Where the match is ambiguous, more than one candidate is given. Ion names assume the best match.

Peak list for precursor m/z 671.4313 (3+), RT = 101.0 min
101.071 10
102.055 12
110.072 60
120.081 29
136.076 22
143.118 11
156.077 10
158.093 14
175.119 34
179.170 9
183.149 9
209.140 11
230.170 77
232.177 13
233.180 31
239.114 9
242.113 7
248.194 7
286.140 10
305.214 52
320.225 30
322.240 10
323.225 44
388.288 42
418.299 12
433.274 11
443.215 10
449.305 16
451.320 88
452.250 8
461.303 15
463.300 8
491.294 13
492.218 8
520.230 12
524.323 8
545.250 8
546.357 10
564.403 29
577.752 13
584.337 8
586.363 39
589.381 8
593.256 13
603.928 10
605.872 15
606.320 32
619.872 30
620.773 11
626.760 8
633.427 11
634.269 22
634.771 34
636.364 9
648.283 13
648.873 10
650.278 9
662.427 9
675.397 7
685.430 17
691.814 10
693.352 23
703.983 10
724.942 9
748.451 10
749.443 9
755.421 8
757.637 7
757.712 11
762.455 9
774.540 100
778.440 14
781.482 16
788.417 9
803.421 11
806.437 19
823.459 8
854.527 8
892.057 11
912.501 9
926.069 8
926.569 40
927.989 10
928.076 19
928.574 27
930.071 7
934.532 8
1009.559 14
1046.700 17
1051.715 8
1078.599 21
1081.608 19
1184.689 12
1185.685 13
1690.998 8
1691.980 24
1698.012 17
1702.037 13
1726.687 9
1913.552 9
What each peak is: 451.320 y1, 564.403 y2, 774.540 y4, 603.928 y5^2, 703.983 y7^2, 491.294 b1, 606.320 b2, 693.352 b3, 806.437 b4, 619.872 b5^2, 724.942 b7^2, 781.482 b8^2, 463.300 a1, 778.440 a4, 633.427 int SIK(tmtpro), 748.451 int DSIK(tmtpro), 305.214 intact tag
Leading candidate: (tmtpro)-WDSIK(tmtpro)PLLK(tmtpro)
Confidence: 99%
Calculated monoisotopic mass: 2011.2652 Da | Error: +3.4 ppm | Bonds covered: 7 of 8 | Protein match: Triple functional domain protein (TRIO, O75962) | Measured neutral mass: 2011.272 Da

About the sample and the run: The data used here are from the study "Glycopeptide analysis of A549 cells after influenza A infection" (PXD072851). Recorded for this sample: organism: Homo sapiens; influenza A virus; strain: A549; material: cells; fraction: F14. Proteins were subjected to digestion with trypsin. The experiment used HCD for fragmentation.